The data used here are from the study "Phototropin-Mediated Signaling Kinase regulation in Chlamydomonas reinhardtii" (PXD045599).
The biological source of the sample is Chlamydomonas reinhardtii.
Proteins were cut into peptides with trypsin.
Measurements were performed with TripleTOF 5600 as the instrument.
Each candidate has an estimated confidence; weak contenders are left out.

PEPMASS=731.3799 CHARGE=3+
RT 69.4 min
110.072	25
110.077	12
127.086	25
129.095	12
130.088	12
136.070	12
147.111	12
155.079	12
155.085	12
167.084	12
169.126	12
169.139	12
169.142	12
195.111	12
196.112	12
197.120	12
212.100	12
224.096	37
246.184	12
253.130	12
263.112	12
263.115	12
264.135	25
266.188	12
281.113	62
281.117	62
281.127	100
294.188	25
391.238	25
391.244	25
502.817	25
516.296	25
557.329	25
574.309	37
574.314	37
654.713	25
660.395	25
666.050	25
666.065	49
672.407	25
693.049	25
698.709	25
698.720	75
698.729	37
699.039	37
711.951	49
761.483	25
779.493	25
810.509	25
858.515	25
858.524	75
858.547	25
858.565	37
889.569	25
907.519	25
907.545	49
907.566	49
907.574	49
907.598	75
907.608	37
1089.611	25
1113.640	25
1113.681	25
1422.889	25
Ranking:
#1 GPGS[Phospho]PPVPVLHS[Phospho]PPRPLTVK - 90%
Theoretical neutral mass: 2191.0956 Da
Share of listed intensity explained: 30%
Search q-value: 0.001
Peak identities: 110.072 -> imm(H), 127.086 -> a2, 130.088 -> y1-NH3, 147.111 -> y1, 155.079 -> b2, 212.100 -> b3, 246.184 -> y2, 281.127 -> b4-H3PO4, 557.329 -> y10-H3PO4 2+, 574.309 -> b7-H3PO4, 698.709 -> precursor-H3PO4 3+, 699.039 -> precursor-H3PO4 3+ 13C, 810.509 -> y7, 858.524 -> y16-H3PO4 2+, 889.569 -> y8-H2O, 907.519 -> y16 2+, 907.574 -> y8, 1113.640 -> y10-H3PO4